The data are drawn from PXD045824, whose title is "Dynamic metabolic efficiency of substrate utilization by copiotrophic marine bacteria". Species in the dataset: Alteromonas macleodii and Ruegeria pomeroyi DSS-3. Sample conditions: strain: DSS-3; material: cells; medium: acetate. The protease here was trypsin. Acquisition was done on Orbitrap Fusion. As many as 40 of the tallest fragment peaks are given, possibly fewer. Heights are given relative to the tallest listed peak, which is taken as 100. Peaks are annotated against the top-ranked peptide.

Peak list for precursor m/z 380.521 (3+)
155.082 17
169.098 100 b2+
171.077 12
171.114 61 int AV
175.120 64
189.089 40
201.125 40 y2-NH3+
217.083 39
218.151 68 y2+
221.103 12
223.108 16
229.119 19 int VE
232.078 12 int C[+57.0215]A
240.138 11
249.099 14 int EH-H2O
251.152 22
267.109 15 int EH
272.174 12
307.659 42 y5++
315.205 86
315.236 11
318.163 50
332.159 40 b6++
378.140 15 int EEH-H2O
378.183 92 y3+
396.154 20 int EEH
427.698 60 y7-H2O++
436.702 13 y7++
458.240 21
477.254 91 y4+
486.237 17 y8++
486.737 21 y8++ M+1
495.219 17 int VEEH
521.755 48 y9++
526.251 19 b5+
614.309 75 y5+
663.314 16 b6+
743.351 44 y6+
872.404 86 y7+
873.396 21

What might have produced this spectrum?
PAVEEHVC[+57.0215]AK (0.99)

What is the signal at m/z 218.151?
Ion: y2+. m/z: 218.151. Corresponds to the last 2 residues (AK), charge 1+.

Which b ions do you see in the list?
b2, b5 and b6.

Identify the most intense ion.
The ion b2+ gives the peak at m/z 169.098; it corresponds to the first 2 residues (PA), charge 1+.